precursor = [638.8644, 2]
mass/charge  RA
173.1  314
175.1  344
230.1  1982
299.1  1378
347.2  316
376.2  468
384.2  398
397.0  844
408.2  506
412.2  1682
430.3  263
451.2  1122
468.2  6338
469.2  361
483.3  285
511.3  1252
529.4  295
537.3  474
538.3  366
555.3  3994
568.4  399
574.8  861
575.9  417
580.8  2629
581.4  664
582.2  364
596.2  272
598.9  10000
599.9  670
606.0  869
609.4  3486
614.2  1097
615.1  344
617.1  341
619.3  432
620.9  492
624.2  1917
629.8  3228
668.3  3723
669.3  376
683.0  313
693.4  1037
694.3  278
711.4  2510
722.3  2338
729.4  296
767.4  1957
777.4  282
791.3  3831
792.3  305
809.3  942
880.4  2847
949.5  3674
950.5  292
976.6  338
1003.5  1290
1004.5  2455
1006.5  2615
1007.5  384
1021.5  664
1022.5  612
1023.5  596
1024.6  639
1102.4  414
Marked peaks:
y1+ +R: 175.1
y4+ +PPV: 468.2
y5+ +S: 555.3
y6+ +I: 668.3
y7+ +V: 767.4
y7++: 384.2
y8+ +L: 880.4
b1+ +[TMT6plex]-S[Phospho]: 397.0
b3+ +LV: 609.4
b4+ +I: 722.3
b5+ +S: 809.3
b7+ +PP: 1003.5
b8+ +V: 1102.4
y4-NH3+: 451.2
y5-H2O+: 537.3
b2-H3PO4+: 412.2
b3-H3PO4+: 511.3
b4-H3PO4+: 624.2
b5-H3PO4+: 711.4
b5-H2O+: 791.3
b8-H3PO4+: 1004.5
p-H2O++: 629.8
y4+ isotope: 469.2
y6+ isotope: 669.3
b5-H2O+ isotope: 792.3
Top candidate: [TMT6plex]-S[Phospho]LVISPPVR
Est. probability: 0.99
PTMs: a TMT 6/10/11-plex tag on the N-terminus and phosphorylation on S1
Precursor error: -1.0 ppm
Intensity explained: 56%
Measured neutral mass: 1275.714 Da
Residues whose order the peaks leave open: none

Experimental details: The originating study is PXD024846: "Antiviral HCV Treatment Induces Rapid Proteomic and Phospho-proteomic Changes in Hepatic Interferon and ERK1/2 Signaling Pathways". In terms of species, the sample is from Homo sapiens. The sample: material: liver biopsy; clinical group: chronic hepatitis C virus infection; treatment: before and after direct-acting antiviral therapy mixed in TMT plex. For these measurements the instrument was Orbitrap Fusion. Fragments were measured at unit resolution, so match them within 0.5 m/z.